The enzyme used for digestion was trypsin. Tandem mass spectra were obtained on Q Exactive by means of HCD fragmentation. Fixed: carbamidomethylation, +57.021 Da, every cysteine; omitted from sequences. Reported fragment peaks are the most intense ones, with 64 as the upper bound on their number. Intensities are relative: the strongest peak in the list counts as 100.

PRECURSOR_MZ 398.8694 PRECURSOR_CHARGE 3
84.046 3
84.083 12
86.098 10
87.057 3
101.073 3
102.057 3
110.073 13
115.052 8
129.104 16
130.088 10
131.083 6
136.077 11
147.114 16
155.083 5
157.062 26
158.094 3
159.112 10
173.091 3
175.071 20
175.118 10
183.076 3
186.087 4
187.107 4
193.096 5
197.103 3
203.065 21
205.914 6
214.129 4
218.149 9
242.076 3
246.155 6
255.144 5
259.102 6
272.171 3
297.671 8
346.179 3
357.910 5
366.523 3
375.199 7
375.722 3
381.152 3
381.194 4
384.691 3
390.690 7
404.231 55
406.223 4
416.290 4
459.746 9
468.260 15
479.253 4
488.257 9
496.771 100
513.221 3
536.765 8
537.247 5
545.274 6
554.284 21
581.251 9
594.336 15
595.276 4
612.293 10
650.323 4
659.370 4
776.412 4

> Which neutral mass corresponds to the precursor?
A neutral mass of 1193.586 Da follows from (m/z − 1.00728) × 3.

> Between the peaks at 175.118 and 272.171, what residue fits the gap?
The peaks are 97.053 apart, matching proline (P) with residue mass 97.053.

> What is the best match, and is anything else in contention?
1. SDGQGRPPGAPR | very strong

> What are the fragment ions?
175.118 (y1), 272.171 (y2), 594.336 (y6), 297.671 (y6(2+)), 375.722 (y7(2+)), 404.231 (y8(2+)), 468.260 (y9(2+)), 496.771 (y10(2+)), 554.284 (y11(2+)), 203.065 (b2), 158.094 (y1-17), 255.144 (y2-17), 459.746 (y9-17(2+)), 488.257 (y10-17(2+)), 545.274 (y11-18(2+)), 242.076 (b3-18), 175.071 (a2), 186.087 (internal GQ), 214.129 (internal GR)

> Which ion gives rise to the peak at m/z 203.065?
The peak at m/z 203.065 comes from b2, that is, the first 2 residues (SD), charge 1+.